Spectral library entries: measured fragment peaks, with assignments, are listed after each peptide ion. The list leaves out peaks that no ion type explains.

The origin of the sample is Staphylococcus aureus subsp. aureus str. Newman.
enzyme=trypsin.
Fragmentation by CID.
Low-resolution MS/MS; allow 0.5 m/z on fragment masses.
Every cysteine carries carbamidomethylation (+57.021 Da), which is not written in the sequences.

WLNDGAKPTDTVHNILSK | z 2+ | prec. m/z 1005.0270
347.3,"3" y3
460.4,"3" y4
512.3,"3" b4-NH3
529.3,"12" b4
530.4,"3" b4+i
569.3,"5" b5-NH3
574.5,"7" y5
639.5,"3" b6-H2O
640.4,"11" b6-NH3
641.4,"3" b6-NH3+i
657.4,"7" b6
711.5,"11" y6
741.0,"15" y14(2+)
767.4,"5" b7-H2O
775.7,"35" b14(2+)
785.4,"11" b7
786.5,"3" b7+i
810.6,"3" y7
832.2,"37" b15(2+)
855.7,"17" y16(2+)
888.8,"48" b16(2+)
911.7,"29" y8
912.6,"9" y8+i
932.3,"22" b17(2+)
983.6,"3" b9
1098.6,"20" b10
1099.6,"7" b10+i
1206.8,"7" y11-H2O
1207.8,"9" y11-NH3
1224.8,"100" y11
1225.8,"41" y11+i
1298.8,"10" b12
1299.9,"3" b12+i
1352.9,"13" y12
1353.9,"9" y12+i
1435.9,"11" b13
1436.8,"7" b13+i
1462.8,"3" y14-H2O
1481.0,"24" y14
1482.0,"14" y14+i
1549.9,"4" b14
1551.0,"3" b14+i
1596.0,"3" y15
1663.0,"6" b15
1664.0,"6" b15+i
Match confidence: 0.99

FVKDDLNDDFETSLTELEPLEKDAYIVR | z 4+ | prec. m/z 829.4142
550.5,"7" y4
602.6,"58" y10(2+)
621.4,"12" y5
669.9,"13" b11(2+)
701.4,"7" b6-NH3
720.6,"16" b12(2+)
723.7,"54" y12(2+)
764.1,"21" b13(2+)
788.2,"75" y13(2+)
838.8,"42" y14(2+)
895.3,"76" y15(2+)
929.5,"11" b8-H2O or y16-H2O(2+)
935.8,"17" b16(2+)
938.9,"71" y16(2+)
976.5,"6" y8-NH3
989.4,"100" y17(2+)
1053.9,"70" y18(2+)
1062.5,"28" b9
1063.7,"6" b9+i
1203.9,"9" y10
1204.9,"9" y10+i
1338.6,"6" b11
Match confidence: 0.99

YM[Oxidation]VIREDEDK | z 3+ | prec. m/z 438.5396
147.1,"4" y1
262.1,"9" y2
311.1,"13" b2
391.3,"2" y3
410.1,"5" b3
452.8,"12" y7(2+)
502.4,"100" y8(2+)
526.6,"12" b8(2+)
575.8,"44" y9(2+)
584.2,"8" b9(2+)
Match confidence: 0.99

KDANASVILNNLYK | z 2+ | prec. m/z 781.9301
297.2,"4" b3-H2O
310.2,"8" y2
315.2,"6" b3
412.3,"9" b4-NH3
423.4,"5" y3
483.4,"10" b5-NH3
500.3,"6" b5
537.4,"8" y4
587.3,"6" b6
627.6,"10" b12(2+)
634.5,"5" y5-NH3
651.4,"34" y5
652.5,"6" y5+i
658.4,"5" a7
660.5,"8" y12(2+)
668.4,"6" b7-H2O
686.3,"19" b7
746.5,"17" y6-H2O
764.6,"100" y6
765.5,"8" y6+i
772.9,"42" p-H2O(2+)
799.5,"16" b8
877.6,"57" y7
878.7,"11" y7+i
912.6,"14" b9
913.6,"8" b9+i
976.7,"31" y8
977.7,"8" y8+i
1063.6,"65" y9
1064.6,"12" y9+i
1134.8,"19" y10
1140.7,"9" b11
1248.9,"14" y11
1249.7,"6" y11+i
1253.8,"19" b12
1254.9,"7" b12+i
1319.8,"14" y12
1320.8,"6" y12+i
1416.8,"14" b13
1417.9,"8" b13+i
1434.9,"16" y13
1435.9,"6" y13+i
Match confidence: 0.99